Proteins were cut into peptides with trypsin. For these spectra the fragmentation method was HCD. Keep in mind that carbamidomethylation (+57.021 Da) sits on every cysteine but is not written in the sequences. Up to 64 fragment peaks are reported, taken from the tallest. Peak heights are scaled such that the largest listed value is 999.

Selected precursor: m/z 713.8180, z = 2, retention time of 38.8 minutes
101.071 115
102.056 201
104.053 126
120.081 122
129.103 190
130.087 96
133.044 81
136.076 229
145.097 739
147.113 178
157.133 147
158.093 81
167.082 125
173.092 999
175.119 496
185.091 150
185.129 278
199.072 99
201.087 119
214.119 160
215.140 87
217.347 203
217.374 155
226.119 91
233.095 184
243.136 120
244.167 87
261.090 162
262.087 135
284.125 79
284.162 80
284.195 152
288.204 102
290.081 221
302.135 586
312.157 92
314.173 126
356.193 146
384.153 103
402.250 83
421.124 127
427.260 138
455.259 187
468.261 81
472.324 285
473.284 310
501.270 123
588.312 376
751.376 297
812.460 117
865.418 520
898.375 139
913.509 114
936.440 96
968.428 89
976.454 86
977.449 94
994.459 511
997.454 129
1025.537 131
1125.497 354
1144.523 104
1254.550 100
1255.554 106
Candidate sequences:
1. TAEMENYDANIR, probability 0.99
Mods: none
Theoretical neutral mass: 1425.6194 Da
Precursor error: +1.4 ppm
Explained intensity: 55%
Backbone bonds with an ion: 10 of 11
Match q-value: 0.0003
Measured neutral mass: 1425.621 Da
Order not fixed by the main ion series: T1-A2
Identified fragments:
  173.092 b2
  145.097 a2
  302.135 b3
  865.418 y7
  994.459 y8
  175.119 y1
  588.312 y5
  1125.497 y9
  473.284 y4
  751.376 y6
  136.076 imm(Y)
  102.056 imm(E)
  233.095 internal EM-CO
  261.090 internal EM
  104.053 imm(M)
  201.087 internal AE
  1255.554 y10 isotope
  288.204 y2
  1254.550 y10
  976.454 y8-H2O
  402.250 y3
  158.093 y1-NH3
  284.125 b3-H2O